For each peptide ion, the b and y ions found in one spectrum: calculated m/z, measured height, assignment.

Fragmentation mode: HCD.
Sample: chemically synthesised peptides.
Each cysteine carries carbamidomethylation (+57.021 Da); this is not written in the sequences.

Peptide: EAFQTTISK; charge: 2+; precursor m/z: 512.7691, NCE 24
ion at 147.113, 15 [y1]
ion at 201.087, 30 [b2]
ion at 234.145, 55 [y2]
ion at 339.195, 15 [y6++]
ion at 347.229, 18 [y3]
ion at 348.155, 5 [b3]
ion at 412.729, 77 [y7++]
ion at 448.277, 37 [y4]
ion at 476.214, 2 [b4]
ion at 549.324, 100 [y5]
ion at 677.383, 46 [y6]
ion at 824.451, 37 [y7]
ion at 895.488, 4 [y8]

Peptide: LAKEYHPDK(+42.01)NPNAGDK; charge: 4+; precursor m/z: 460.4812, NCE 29
ion at 147.113, 30 [y1]
ion at 185.128, 20 [b2]
ion at 262.140, 19 [y2]
ion at 301.151, 100 [y6++]
ion at 313.223, 4 [b3]
ion at 319.161, 48 [y3]
ion at 371.698, 7 [b6++]
ion at 390.198, 98 [y4]
ion at 413.544, 10 [b10+++]
ion at 420.224, 1 [b7++]
ion at 442.266, 10 [b4]
ion at 477.738, 15 [b8++]
ion at 504.241, 44 [y5]
ion at 507.588, 2 [b13+++]
ion at 552.266, 1 [y14+++]
ion at 562.790, 32 [b9++]
ion at 601.294, 29 [y6]
ion at 605.329, 5 [b5]
ion at 619.812, 98 [b10++]
ion at 725.360, 2 [b12++]
ion at 742.388, 40 [b6]
ion at 954.468, 6 [b8]
ion at 1124.573, 2 [b9]

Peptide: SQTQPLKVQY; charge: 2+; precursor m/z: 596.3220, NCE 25
ion at 182.081, 11 [y1]
ion at 216.098, 56 [b2]
ion at 310.140, 10 [y2]
ion at 317.146, 14 [b3]
ion at 374.224, 3 [y6++]
ion at 409.208, 4 [y3]
ion at 441.756, 4 [b8++]
ion at 445.204, 10 [b4]
ion at 488.777, 5 [y8++]
ion at 505.785, 10 [b9++]
ion at 537.303, 9 [y4]
ion at 650.387, 3 [y5]
ion at 655.341, 5 [b6]
ion at 747.440, 100 [y6]
ion at 783.436, 6 [b7]
ion at 875.499, 10 [y7]
ion at 882.504, 21 [b8]
ion at 976.546, 35 [y8]
ion at 1010.563, 13 [b9]

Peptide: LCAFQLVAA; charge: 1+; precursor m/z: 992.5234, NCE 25
ion at 161.092, 1 [y2]
ion at 260.160, 1 [y3]
ion at 274.122, 11 [b2]
ion at 345.159, 24 [b3]
ion at 373.245, 1 [y4]
ion at 492.228, 17 [b4]
ion at 501.303, 10 [y5]
ion at 620.286, 72 [b5]
ion at 648.372, 4 [y6]
ion at 733.370, 99 [b6]
ion at 832.439, 100 [b7]
ion at 903.476, 41 [b8]

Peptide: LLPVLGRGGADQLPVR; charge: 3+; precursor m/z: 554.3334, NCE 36
ion at 175.119, 10 [y1]
ion at 186.124, 2 [y3++]
ion at 227.175, 7 [b2]
ion at 371.240, 15 [y3]
ion at 484.324, 4 [y4]
ion at 563.310, 16 [y11++]
ion at 612.383, 21 [y5]
ion at 619.852, 100 [y12++]
ion at 669.386, 57 [y13++]
ion at 717.912, 88 [y14++]
ion at 774.454, 2 [y15++]
ion at 855.468, 1 [y8]
ion at 912.490, 6 [y9]

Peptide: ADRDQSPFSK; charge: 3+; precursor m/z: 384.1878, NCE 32
ion at 147.113, 39 [y1]
ion at 187.071, 6 [b2]
ion at 229.603, 5 [b4++]
ion at 234.145, 100 [y2]
ion at 239.637, 36 [y4++]
ion at 293.633, 2 [b5++]
ion at 337.149, 4 [b6++]
ion at 343.172, 7 [b3]
ion at 381.213, 55 [y3]
ion at 458.199, 43 [b4]
ion at 459.209, 7 [b8++]
ion at 478.266, 67 [y4]
ion at 482.746, 5 [y8++]
ion at 540.259, 13 [y9++]
ion at 565.298, 11 [y5]
ion at 586.258, 41 [b5]
ion at 673.290, 14 [b6]

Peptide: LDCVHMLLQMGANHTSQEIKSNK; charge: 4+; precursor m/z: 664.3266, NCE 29
ion at 131.081, 3 [y2++]
ion at 147.113, 30 [y1]
ion at 197.127, 14 [y5+++]
ion at 229.118, 31 [b2]
ion at 261.156, 8 [y2]
ion at 295.187, 9 [y5++]
ion at 348.188, 20 [y3]
ion at 378.662, 12 [b6++]
ion at 429.221, 7 [y11+++]
ion at 435.204, 16 [b7++]
ion at 452.900, 5 [y12+++]
ion at 471.908, 9 [y13+++]
ion at 476.283, 14 [y4]
ion at 491.746, 14 [b8++]
ion at 515.588, 16 [y14+++]
ion at 555.775, 18 [b9++]
ion at 586.307, 20 [y10++]
ion at 625.276, 21 [b5]
ion at 643.328, 28 [y11++]
ion at 678.847, 20 [y12++]
ion at 707.358, 99 [y13++]
ion at 723.030, 17 [y19+++]
ion at 756.317, 19 [b6]
ion at 772.878, 100 [y14++]
ion at 809.396, 27 [y21+++]
ion at 810.876, 10 [b14++]
ion at 836.907, 29 [y15++]
ion at 847.738, 38 [y22+++]
ion at 869.401, 35 [b7]
ion at 893.449, 13 [y16++]
ion at 933.500, 12 [y8]
ion at 949.991, 7 [y17++]
ion at 982.485, 31 [b8]
ion at 1015.512, 7 [y18++]
ion at 1034.548, 14 [y9]
ion at 1110.543, 15 [b9]

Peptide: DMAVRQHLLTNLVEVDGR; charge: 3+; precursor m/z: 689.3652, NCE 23
ion at 232.140, 50 [y2]
ion at 476.245, 75 [b8++]
ion at 532.787, 75 [b9++]
ion at 575.278, 50 [y5]
ion at 640.332, 50 [b11++]
ion at 674.347, 75 [y6]
ion at 696.874, 100 [b12++]
ion at 746.409, 50 [b13++]
ion at 917.978, 25 [b16++]
ion at 1002.521, 50 [y9]
ion at 1115.605, 25 [y10]

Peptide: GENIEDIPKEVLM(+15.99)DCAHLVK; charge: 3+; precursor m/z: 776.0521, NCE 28
ion at 147.113, 16 [y1]
ion at 187.071, 24 [b2]
ion at 246.181, 11 [y2]
ion at 301.114, 53 [b3]
ion at 359.265, 4 [y3]
ion at 414.198, 16 [b4]
ion at 496.324, 5 [y4]
ion at 551.773, 3 [y9++]
ion at 567.361, 8 [y5]
ion at 601.307, 5 [y10++]
ion at 658.268, 4 [b6]
ion at 727.392, 10 [y6]
ion at 778.402, 79 [y13++]
ion at 834.944, 23 [y14++]
ion at 842.419, 13 [y7]
ion at 892.458, 44 [y15++]
ion at 956.979, 100 [y16++]
ion at 989.454, 14 [y8]
ion at 1013.521, 18 [y17++]
ion at 1070.542, 11 [y18++]
ion at 1102.538, 8 [y9]

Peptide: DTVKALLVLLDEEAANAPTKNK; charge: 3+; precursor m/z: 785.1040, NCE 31
ion at 147.113, 9 [y1]
ion at 217.082, 21 [b2]
ion at 261.156, 27 [y2]
ion at 294.179, 2 [y5++]
ion at 316.150, 5 [b3]
ion at 329.698, 1 [y6++]
ion at 371.229, 4 [b7++]
ion at 386.719, 3 [y7++]
ion at 389.251, 11 [y3]
ion at 420.763, 12 [b8++]
ion at 422.238, 8 [y8++]
ion at 444.245, 7 [b4]
ion at 457.756, 11 [y9++]
ion at 477.305, 20 [b9++]
ion at 490.298, 5 [y4]
ion at 515.282, 22 [b5]
ion at 522.278, 9 [y10++]
ion at 533.847, 12 [b10++]
ion at 586.799, 11 [y11++]
ion at 587.351, 84 [y5]
ion at 591.361, 7 [b11++]
ion at 628.366, 28 [b6]
ion at 644.312, 11 [y12++]
ion at 655.882, 4 [b12++]
ion at 658.388, 33 [y6]
ion at 700.854, 14 [y13++]
ion at 720.403, 3 [b13++]
ion at 741.451, 50 [b7]
ion at 757.396, 14 [y14++]
ion at 772.431, 41 [y7]
ion at 806.931, 11 [y15++]
ion at 840.519, 100 [b8]
ion at 843.468, 47 [y8]
ion at 863.473, 9 [y16++]
ion at 883.980, 5 [b17++]
ion at 914.505, 45 [y9]
ion at 920.015, 10 [y17++]
ion at 953.603, 49 [b9]
ion at 955.533, 21 [y18++]
ion at 1019.581, 14 [y19++]
ion at 1043.548, 22 [y10]
ion at 1066.687, 13 [b10]
ion at 1069.115, 2 [y20++]
ion at 1172.591, 15 [y11]
ion at 1181.714, 8 [b11]
ion at 1287.618, 36 [y12]
ion at 1310.757, 3 [b12]
ion at 1400.702, 15 [y13]
ion at 1439.799, 2 [b13]
ion at 1513.786, 7 [y14]
ion at 1612.854, 2 [y15]
ion at 1766.953, 1 [b17]